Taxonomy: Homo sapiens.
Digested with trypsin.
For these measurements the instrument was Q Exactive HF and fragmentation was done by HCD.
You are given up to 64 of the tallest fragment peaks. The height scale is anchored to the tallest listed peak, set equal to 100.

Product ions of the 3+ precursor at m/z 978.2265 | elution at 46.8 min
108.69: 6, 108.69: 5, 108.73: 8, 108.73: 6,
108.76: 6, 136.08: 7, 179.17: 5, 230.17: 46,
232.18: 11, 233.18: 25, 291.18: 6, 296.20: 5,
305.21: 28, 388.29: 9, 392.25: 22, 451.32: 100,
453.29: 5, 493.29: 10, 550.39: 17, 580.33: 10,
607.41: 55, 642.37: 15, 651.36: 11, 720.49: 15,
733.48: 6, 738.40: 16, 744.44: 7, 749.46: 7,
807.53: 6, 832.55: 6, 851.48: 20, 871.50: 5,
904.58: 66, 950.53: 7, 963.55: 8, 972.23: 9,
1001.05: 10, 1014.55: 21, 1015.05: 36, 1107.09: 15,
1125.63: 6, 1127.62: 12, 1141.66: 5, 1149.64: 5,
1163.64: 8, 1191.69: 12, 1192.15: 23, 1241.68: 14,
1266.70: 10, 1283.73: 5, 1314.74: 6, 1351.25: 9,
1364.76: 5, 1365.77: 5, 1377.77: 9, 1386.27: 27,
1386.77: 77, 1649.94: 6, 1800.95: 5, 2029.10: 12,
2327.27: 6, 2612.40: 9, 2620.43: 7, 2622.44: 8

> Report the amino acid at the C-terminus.
K (lysine).

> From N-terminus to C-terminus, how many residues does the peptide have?
Residue count: 22.

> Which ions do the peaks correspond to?
451.32  y1+
550.39  y2+
607.41  y3+
720.49  y4+
807.53  y5+
904.58  y6+
1191.69  y9+
1649.94  y13+
1141.66  y18++
392.25  b1+
493.29  b2+
580.33  b3+
651.36  b4+
738.40  b5+
851.48  b6+
1014.55  b7+
1127.62  b8+
1283.73  b9+
642.37  b9++
871.50  b13++
950.53  b15++
2029.10  b16+
1015.05  b16++
1107.09  b18++
1163.64  b19++
1192.15  b20++
1241.68  b21++
1266.70  b9-NH3+
972.23  prec-H2O+++
136.08  imm Y
305.21  whole tag

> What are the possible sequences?
[+304.2071]-STSASLYIRPTFIGTEPSLGVK[+304.2071]
Est. probability: 99%